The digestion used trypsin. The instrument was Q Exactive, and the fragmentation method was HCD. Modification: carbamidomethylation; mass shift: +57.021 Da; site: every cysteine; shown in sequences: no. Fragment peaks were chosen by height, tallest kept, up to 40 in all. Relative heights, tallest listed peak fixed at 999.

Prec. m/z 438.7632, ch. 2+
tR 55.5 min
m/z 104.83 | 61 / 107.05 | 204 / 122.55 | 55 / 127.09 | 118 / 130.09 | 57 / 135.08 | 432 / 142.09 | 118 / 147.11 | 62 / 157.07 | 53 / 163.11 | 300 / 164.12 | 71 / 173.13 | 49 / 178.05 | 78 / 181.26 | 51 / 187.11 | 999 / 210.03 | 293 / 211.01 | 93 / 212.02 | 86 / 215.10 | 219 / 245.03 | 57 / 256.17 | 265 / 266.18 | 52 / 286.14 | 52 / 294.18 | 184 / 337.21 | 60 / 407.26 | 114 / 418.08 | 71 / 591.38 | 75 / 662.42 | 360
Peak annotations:
y1 +K: 147.11
y2 +F: 294.18
y3 +L: 407.26
y5 +AL: 591.38
y6 +A: 662.42
b2 +DV: 215.10
b3 +A: 286.14
y1-NH3: 130.09
a2: 187.11
int. AAL: 256.17
Sequences that fit:
- DVAALLFK (firm)
Modifications: none
Precursor error: +0.2 ppm
Bonds covered: 5 of 7
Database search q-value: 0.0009